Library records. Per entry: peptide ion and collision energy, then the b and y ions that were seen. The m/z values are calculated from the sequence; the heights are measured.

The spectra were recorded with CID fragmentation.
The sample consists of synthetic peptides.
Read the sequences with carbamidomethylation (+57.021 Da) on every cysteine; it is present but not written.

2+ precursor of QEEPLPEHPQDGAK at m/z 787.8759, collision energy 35
258.108(88) <b2>,
275.171(305) <y3>,
387.151(163) <b3>,
390.198(49) <y4>,
441.209(14) <y8++>,
484.204(17) <b4>,
489.736(109) <y9++>,
518.257(28) <y5>,
529.251(5) <b9++>,
546.278(24) <y10++>,
593.280(4) <b10++>,
594.804(314) <y11++>,
597.288(190) <b5>,
615.310(501) <y6>,
650.794(323) <b11++>,
659.325(191) <y12++>,
694.341(8) <b6>,
752.369(320) <y7>,
823.383(67) <b7>,
881.411(37) <y8>,
960.442(168) <b8>,
978.464(999) <y9>,
1091.548(10) <y10>,
1185.553(13) <b10>,
1188.601(461) <y11>,
1300.580(167) <b11>,
1317.643(23) <y12>,
1357.602(6) <b12>,
1428.639(57) <b13>

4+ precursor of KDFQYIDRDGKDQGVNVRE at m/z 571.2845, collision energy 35
196.102(1) <b3++>,
202.119(1) <y3++>,
244.129(35) <b2>,
259.140(13) <y4++>,
260.132(3) <b4++>,
304.162(47) <y2>,
308.674(9) <y5++>,
337.185(7) <y6++>,
348.853(1) <y9+++>,
356.182(10) <b8+++>,
367.860(5) <y10+++>,
391.198(68) <b3>,
398.205(6) <b6++>,
401.214(44) <y7++>,
403.230(79) <y3>,
406.202(6) <y11+++>,
413.532(7) <b10+++>,
455.719(10) <b7++>,
456.230(10) <b11+++>,
458.236(384) <y12+++>,
458.728(384) <y8++>,
494.572(89) <b12+++>,
496.578(60) <y13+++>,
517.273(517) <y4>,
519.256(64) <b4>,
522.775(32) <y9++>,
533.769(106) <b8++>,
534.273(106) <y14+++>,
537.258(41) <b13+++>,
551.286(431) <y10++>,
556.266(5) <b14+++>,
588.627(112) <y15+++>,
589.288(81) <b15+++>,
591.283(122) <b9++>,
608.799(33) <y11++>,
616.341(124) <y5>,
619.794(123) <b10++>,
627.303(27) <b16+++>,
631.313(225) <y16+++>,
673.363(431) <y6>,
680.336(999) <y17+++>,
682.320(105) <b5>,
683.841(202) <b11++>,
686.850(157) <y12++>,
741.355(142) <b12++>,
744.363(100) <y13++>,
795.404(10) <b6>,
800.906(82) <y14++>,
801.421(277) <y7>,
805.384(50) <b13++>,
833.895(12) <b14++>,
882.437(310) <y15++>,
883.429(131) <b15++>,
910.430(48) <b7>,
916.448(101) <y8>,
940.450(16) <b16++>,
946.466(56) <y16++>,
989.984(1) <b17++>,
1020.001(2) <y17++>,
1044.543(1) <y9>,
1066.532(3) <b8>,
1077.514(1) <y18++>,
1101.565(7) <y10>,
1181.559(4) <b9>,
1216.592(2) <y11>,
1238.580(14) <b10>,
1372.693(1) <y12>

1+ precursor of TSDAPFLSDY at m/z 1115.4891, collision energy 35
375.151(8) <b4>,
384.140(7) <y3>,
472.204(10) <b5>,
497.224(26) <y4>,
619.272(65) <b6>,
644.293(10) <y5>,
732.356(286) <b7>,
741.345(999) <y6>,
812.383(161) <y7>,
819.388(170) <b8>,
927.409(43) <y8>,
934.415(311) <b9>,
1014.441(5) <y9>

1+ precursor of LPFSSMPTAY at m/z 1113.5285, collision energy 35
354.166(6) <y3>,
358.213(28) <b3>,
445.245(80) <b4>,
451.219(440) <y4>,
532.277(256) <b5>,
582.259(177) <y5>,
663.317(999) <b6>,
669.291(21) <y6>,
756.323(52) <y7>,
760.370(24) <b7>,
861.417(130) <b8>,
903.392(60) <y8>,
932.455(889) <b9>,
1000.444(129) <y9>

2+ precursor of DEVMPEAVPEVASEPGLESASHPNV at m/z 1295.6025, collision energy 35
466.241(11) <y4>,
475.186(9) <b4>,
553.273(8) <y5>,
572.238(2) <b5>,
618.796(1) <y12++>,
624.310(10) <y6>,
662.312(2) <y13++>,
701.281(8) <b6>,
711.342(32) <y7>,
772.318(60) <b7>,
811.886(2) <y16++>,
840.385(23) <y8>,
860.413(21) <y17++>,
871.387(272) <b8>,
909.947(7) <y18++>,
945.466(6) <y19++>,
953.469(11) <y9>,
968.439(7) <b9>,
1010.490(18) <y10>,
1058.513(352) <y21++>,
1097.482(18) <b10>,
1107.543(494) <y11>,
1124.034(117) <y22++>,
1131.515(5) <b22++>,
1173.568(12) <y23++>,
1180.042(10) <b23++>,
1196.550(89) <b11>,
1236.585(53) <y12>,
1237.063(53) <b24++>,
1238.089(22) <y24++>,
1267.588(61) <b12>,
1323.618(109) <y13>,
1354.620(17) <b13>,
1394.655(179) <y14>,
1483.662(146) <b14>,
1493.723(46) <y15>,
1580.715(2) <b15>,
1622.766(9) <y16>,
1637.736(4) <b16>,
1719.818(999) <y17>,
1750.820(18) <b17>,
1818.887(64) <y18>,
1879.863(17) <b18>,
1889.924(27) <y19>,
1966.895(4) <b19>

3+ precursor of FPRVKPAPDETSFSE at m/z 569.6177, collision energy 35
235.092(200) <y2>,
245.128(3) <b2>,
314.700(3) <b5++>,
363.227(4) <b6++>,
382.161(28) <y3>,
398.745(41) <b7++>,
401.230(2) <b3>,
447.271(36) <b8++>,
469.193(15) <y4>,
500.298(8) <b4>,
504.785(30) <b9++>,
569.306(2) <b10++>,
619.830(45) <b11++>,
628.393(17) <b5>,
663.346(149) <b12++>,
699.283(4) <y6>,
725.446(1) <b6>,
736.880(957) <b13++>,
780.389(999) <y14++>,
780.396(999) <b14++>,
796.483(19) <b7>,
893.536(14) <b8>,
911.363(2) <y8>,
1008.562(1) <b9>,
1079.453(1) <y10>,
1137.605(1) <b10>

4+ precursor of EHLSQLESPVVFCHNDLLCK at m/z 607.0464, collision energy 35
210.617(2) <y3++>,
267.109(15) <b2>,
267.159(15) <y4++>,
298.145(13) <b5++>,
300.485(15) <y7+++>,
307.143(11) <y2>,
324.673(4) <y5++>,
354.687(80) <b6++>,
380.193(17) <b3>,
402.851(12) <y9+++>,
419.209(239) <b7++>,
435.874(24) <y10+++>,
450.224(36) <y7++>,
462.725(267) <b8++>,
467.225(28) <b4>,
501.248(649) <y12+++>,
511.251(35) <b9++>,
530.239(563) <y8++>,
530.259(563) <y13+++>,
533.312(37) <y4>,
573.273(62) <y14+++>,
593.282(144) <b15+++>,
595.283(196) <b5>,
653.308(80) <y10++>,
653.654(75) <y16+++>,
683.854(25) <b12++>,
702.842(63) <y11++>,
708.367(134) <b6>,
751.368(999) <y12++>,
760.358(30) <b19+++>,
762.381(16) <y6>,
766.045(13) <y19+++>,
794.884(982) <y13++>,
832.398(17) <b14++>,
837.410(180) <b7>,
859.405(350) <y14++>,
889.420(4) <b15++>,
899.440(16) <y7>,
915.948(16) <y15++>,
924.442(133) <b8>,
946.933(3) <b16++>,
1003.475(5) <b17++>,
1021.495(2) <b9>,
1023.493(2) <y17++>,
1080.035(2) <y18++>,
1140.033(2) <b19++>

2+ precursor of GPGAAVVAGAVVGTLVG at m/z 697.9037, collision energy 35
212.103(9) <b3>,
283.140(45) <b4>,
288.192(63) <y3>,
354.177(82) <b5>,
389.239(25) <y4>,
446.261(214) <y5>,
453.246(218) <b6>,
545.329(924) <y6>,
552.314(518) <b7>,
623.351(647) <b8>,
644.398(519) <y7>,
680.373(857) <b9>,
715.435(37) <y8>,
751.410(335) <b10>,
772.456(269) <y9>,
843.493(490) <y10>,
850.478(813) <b11>,
942.562(323) <y11>,
949.547(761) <b12>,
1006.568(83) <b13>,
1041.630(58) <y12>,
1107.616(319) <b14>,
1112.667(51) <y13>,
1183.704(8) <y14>,
1220.700(999) <b15>

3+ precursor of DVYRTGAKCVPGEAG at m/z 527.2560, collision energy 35
215.103(18) <b2>,
276.119(3) <y3>,
318.161(2) <b5++>,
333.140(4) <y4>,
378.166(4) <b3>,
382.190(7) <b7++>,
409.197(3) <y8++>,
430.193(95) <y5>,
444.716(13) <y9++>,
446.238(13) <b8++>,
473.227(27) <y10++>,
529.262(1) <y6>,
534.267(7) <b4>,
575.787(291) <b10++>,
601.801(5) <y12++>,
624.314(14) <b11++>,
635.315(4) <b5>,
652.824(33) <b12++>,
683.333(113) <y13++>,
689.292(13) <y7>,
692.336(5) <b6>,
717.346(999) <b13++>,
752.864(72) <b14++>,
763.373(9) <b7>,
817.387(2) <y8>,
888.424(2) <y9>,
891.468(1) <b8>,
945.446(1) <y10>,
1150.567(1) <b10>

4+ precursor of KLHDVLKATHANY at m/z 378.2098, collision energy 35
127.087(1) <b3+++>,
182.081(101) <y1>,
190.126(5) <b3++>,
236.146(1) <b6+++>,
242.186(4) <b2>,
247.640(5) <b4++>,
268.805(1) <y7+++>,
278.845(3) <b7+++>,
296.124(10) <y2>,
297.174(10) <b5++>,
336.206(1) <b9+++>,
338.656(3) <y6++>,
353.716(13) <b6++>,
367.161(394) <y3>,
377.865(1) <y10+++>,
381.893(3) <b10+++>,
402.704(1) <y7++>,
405.572(25) <b11+++>,
417.763(2) <b7++>,
443.586(999) <b12+++>,
453.282(1) <b8++>,
459.246(17) <y8++>,
461.246(12) <y12+++>,
494.272(10) <b4>,
503.806(2) <b9++>,
504.220(2) <y4>,
508.780(16) <y9++>,
566.293(16) <y10++>,
572.335(9) <b10++>,
593.341(5) <b5>,
607.854(5) <b11++>,
676.305(1) <y6>,
691.365(1) <y12++>,
706.425(2) <b6>,
905.557(1) <b8>

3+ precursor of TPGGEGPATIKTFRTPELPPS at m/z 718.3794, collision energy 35
203.103(8) <y2>,
256.129(2) <b3>,
300.155(170) <y3>,
313.151(3) <b4>,
413.239(10) <y4>,
442.193(11) <b5>,
499.215(4) <b6>,
505.269(2) <b11++>,
522.280(1) <y9++>,
542.282(1) <y5>,
555.793(6) <b12++>,
572.803(3) <y10++>,
596.267(4) <b7>,
629.327(5) <b13++>,
636.851(19) <y11++>,
639.335(22) <y6>,
667.305(6) <b8>,
693.393(6) <y12++>,
707.378(12) <b14++>,
740.383(7) <y7>,
743.917(6) <y13++>,
757.902(25) <b15++>,
768.352(7) <b9>,
779.435(12) <y14++>,
806.428(7) <b16++>,
827.962(7) <y15++>,
856.473(54) <y16++>,
870.949(70) <b17++>,
881.436(19) <b10>,
896.484(14) <y8>,
920.994(20) <y17++>,
927.491(999) <b18++>,
949.505(25) <y18++>,
976.018(71) <b19++>,
978.015(155) <y19++>,
1009.531(10) <b11>,
1024.544(5) <b20++>,
1026.542(6) <y20++>,
1043.552(9) <y9>,
1110.579(1) <b12>,
1144.600(23) <y10>,
1257.647(1) <b13>,
1272.695(3) <y11>,
1385.779(1) <y12>,
1413.749(5) <b14>,
1514.796(1) <b15>,
1557.864(1) <y14>

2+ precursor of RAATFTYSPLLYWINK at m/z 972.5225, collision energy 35
299.183(11) <b3>,
374.240(91) <y3>,
400.230(35) <b4>,
498.251(33) <b9++>,
547.299(87) <b5>,
554.793(39) <b10++>,
560.319(268) <y4>,
567.321(16) <y9++>,
611.335(82) <b11++>,
648.346(92) <b6>,
692.867(150) <b12++>,
699.377(26) <y11++>,
723.382(242) <y5>,
772.911(47) <y12++>,
785.906(159) <b13++>,
811.410(235) <b7>,
823.435(30) <y13++>,
836.466(182) <y6>,
842.448(105) <b14++>,
894.472(50) <y15++>,
898.442(378) <b8>,
899.470(206) <b15++>,
949.551(139) <y7>,
995.495(32) <b9>,
1046.603(198) <y8>,
1108.579(295) <b10>,
1133.635(108) <y9>,
1221.663(697) <b11>,
1296.699(43) <y10>,
1384.726(999) <b12>,
1397.746(82) <y11>,
1544.815(6) <y12>,
1570.805(358) <b13>,
1645.862(15) <y13>,
1683.889(420) <b14>,
1716.900(17) <y14>,
1787.937(34) <y15>,
1797.932(89) <b15>

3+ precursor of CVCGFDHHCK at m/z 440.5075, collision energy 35
147.113(7) <y1>,
154.075(2) <y2++>,
222.605(7) <y3++>,
260.106(110) <b2>,
291.134(176) <y4++>,
307.143(45) <y2>,
348.648(38) <y5++>,
420.137(71) <b3>,
422.182(96) <y6++>,
444.202(9) <y3>,
450.693(191) <y7++>,
477.158(8) <b4>,
507.189(27) <b8++>,
530.708(999) <y8++>,
580.242(95) <y9++>,
581.261(33) <y4>,
587.205(40) <b9++>,
624.227(6) <b5>,
696.288(10) <y5>,
739.254(32) <b6>,
843.357(4) <y6>,
876.313(2) <b7>,
900.378(1) <y7>,
1013.372(1) <b8>

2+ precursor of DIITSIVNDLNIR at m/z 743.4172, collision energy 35
229.118(29) <b2>,
288.203(132) <y2>,
342.202(68) <b3>,
372.704(1) <y6++>,
402.246(222) <y3>,
422.238(2) <y7++>,
443.250(97) <b4>,
478.780(3) <y8++>,
515.330(293) <y4>,
522.296(3) <y9++>,
530.282(41) <b5>,
572.820(46) <y10++>,
629.362(269) <y11++>,
630.357(182) <y5>,
643.366(171) <b6>,
742.435(1) <b7>,
843.468(999) <y7>,
856.477(54) <b8>,
956.552(210) <y8>,
971.504(62) <b9>,
1043.584(212) <y9>,
1084.589(173) <b10>,
1144.632(225) <y10>,
1198.631(152) <b11>,
1257.716(16) <y11>,
1311.715(131) <b12>